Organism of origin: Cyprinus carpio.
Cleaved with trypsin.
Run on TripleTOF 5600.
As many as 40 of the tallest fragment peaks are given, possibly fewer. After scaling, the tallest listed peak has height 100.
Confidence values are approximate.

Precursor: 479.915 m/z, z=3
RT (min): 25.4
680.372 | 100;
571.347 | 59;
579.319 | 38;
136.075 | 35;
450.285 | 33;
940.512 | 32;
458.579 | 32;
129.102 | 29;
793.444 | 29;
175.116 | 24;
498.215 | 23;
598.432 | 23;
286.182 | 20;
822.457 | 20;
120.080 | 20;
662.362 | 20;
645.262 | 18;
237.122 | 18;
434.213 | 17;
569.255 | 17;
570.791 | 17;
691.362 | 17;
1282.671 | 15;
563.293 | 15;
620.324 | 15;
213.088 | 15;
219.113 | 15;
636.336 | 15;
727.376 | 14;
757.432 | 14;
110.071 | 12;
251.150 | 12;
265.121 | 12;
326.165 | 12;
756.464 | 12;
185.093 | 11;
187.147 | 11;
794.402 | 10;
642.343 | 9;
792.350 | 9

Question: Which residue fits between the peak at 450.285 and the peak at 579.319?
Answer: The match is glutamate (E): gap 129.034, residue mass 129.043.

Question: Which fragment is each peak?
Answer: 175.12 [y1+ +R], 450.29 [y3+ +FK], 579.32 [y4+ +E], 680.37 [y5+ +T], 793.44 [y6+ +I], 940.51 [y7+ +F], 498.22 [b4+], 645.26 [b5+ +F], 286.18 [y2-NH3+], 662.36 [y5-H2O+], 434.21 [b4-CH4SO+], 219.11 [a2+], 458.58 [precursor-CH4SO+++], 110.07 [imm(H)], 120.08 [imm(F)]

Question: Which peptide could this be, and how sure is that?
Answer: M[+15.9949]VNHFITEFKR
Assignment confidence: 0.99

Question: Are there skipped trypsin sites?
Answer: Number missed: 1, directly after K10.

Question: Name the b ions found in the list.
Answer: b4 and b5.

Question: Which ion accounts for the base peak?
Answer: The identity of the m/z 680.372 peak is y5+: the last 5 residues (TEFKR), charge 1+.